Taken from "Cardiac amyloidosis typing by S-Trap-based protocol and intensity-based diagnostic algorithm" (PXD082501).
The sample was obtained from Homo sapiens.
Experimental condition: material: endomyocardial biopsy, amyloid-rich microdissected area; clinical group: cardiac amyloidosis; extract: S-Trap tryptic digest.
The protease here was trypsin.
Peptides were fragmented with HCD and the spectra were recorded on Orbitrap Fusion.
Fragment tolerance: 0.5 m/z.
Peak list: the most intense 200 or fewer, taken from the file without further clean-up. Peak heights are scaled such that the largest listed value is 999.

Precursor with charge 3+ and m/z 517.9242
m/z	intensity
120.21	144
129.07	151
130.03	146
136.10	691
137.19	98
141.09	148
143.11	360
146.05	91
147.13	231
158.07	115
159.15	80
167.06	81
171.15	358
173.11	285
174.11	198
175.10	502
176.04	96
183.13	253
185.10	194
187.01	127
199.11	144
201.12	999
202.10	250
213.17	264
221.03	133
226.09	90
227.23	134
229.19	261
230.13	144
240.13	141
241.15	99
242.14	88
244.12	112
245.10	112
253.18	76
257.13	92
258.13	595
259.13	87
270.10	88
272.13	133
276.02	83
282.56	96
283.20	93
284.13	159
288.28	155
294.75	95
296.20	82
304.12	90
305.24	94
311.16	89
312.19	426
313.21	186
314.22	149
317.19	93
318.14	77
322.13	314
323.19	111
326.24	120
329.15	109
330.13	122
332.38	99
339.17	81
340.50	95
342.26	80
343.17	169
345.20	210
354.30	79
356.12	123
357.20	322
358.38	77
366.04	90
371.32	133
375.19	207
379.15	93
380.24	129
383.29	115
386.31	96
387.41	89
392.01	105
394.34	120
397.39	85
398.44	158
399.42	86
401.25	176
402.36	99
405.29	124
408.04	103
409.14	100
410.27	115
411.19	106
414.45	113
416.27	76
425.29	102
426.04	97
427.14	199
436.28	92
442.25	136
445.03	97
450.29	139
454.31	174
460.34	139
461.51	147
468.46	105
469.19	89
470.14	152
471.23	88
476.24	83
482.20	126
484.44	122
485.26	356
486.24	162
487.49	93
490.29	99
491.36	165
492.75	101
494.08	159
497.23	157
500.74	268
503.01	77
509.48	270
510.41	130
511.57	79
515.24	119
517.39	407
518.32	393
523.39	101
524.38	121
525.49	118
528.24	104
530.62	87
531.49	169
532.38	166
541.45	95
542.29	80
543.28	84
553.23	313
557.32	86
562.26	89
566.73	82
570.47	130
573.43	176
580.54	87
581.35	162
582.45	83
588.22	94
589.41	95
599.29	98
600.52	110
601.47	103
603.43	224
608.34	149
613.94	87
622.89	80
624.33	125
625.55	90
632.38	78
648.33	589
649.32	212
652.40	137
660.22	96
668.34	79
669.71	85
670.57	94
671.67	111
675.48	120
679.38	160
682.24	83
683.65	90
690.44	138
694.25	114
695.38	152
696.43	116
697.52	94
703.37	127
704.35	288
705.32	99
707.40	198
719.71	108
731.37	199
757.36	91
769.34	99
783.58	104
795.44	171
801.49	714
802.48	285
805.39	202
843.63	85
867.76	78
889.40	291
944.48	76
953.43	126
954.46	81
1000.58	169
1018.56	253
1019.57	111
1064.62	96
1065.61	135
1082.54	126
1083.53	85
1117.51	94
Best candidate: ISGLVEGTM[Oxidation]YYFR
P(correct): 99%
Theoretical neutral mass: 1550.7439 Da
Precursor error: +4.4 ppm
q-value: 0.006
Source protein: Titin (TTN, Q8WZ42)
Location: 30525-30537
Species: Homo sapiens
Neutral mass: 1550.751 Da
Annotation: 175.10 = y1, 322.13 = y2, 485.26 = y3, 648.33 = y4, 795.44 = y5, 953.43 = y7, 1082.54 = y8, 201.12 = b2, 258.13 = b3, 371.32 = b4, 599.29 = b6, 757.36 = b8, 183.13 = b2-H2O, 240.13 = b3-H2O, 173.11 = a2, 136.10 = Y immonium, 649.32 = y4 13C, 954.46 = y7 13C, 1083.53 = y8 13C